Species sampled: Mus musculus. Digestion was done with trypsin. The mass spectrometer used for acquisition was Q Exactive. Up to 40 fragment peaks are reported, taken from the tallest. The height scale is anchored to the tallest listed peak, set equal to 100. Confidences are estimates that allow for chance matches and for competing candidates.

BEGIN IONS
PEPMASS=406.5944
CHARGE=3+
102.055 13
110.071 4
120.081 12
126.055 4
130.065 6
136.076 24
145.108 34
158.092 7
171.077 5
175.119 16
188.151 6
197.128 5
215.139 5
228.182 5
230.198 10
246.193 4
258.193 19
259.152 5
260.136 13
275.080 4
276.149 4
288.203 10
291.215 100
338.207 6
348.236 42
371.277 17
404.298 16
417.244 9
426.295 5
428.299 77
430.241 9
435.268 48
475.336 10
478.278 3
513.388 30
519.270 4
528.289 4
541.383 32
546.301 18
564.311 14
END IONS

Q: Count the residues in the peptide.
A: Number of residues: 9.

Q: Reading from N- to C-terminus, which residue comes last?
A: It is lysine (K).

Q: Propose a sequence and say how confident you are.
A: [iTRAQ4plex]-ILGLIESGK[iTRAQ4plex]
Conf.: 0.99

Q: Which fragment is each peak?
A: 102.055 = Imm-E | 145.108 = whole tag | 230.198 = a1 | 258.193 = b1 | 291.215 = y1 | 348.236 = y2 | 371.277 = b2 | 428.299 = b3 | 435.268 = y3 | 513.388 = a4 | 541.383 = b4 | 546.301 = y4-H2O | 564.311 = y4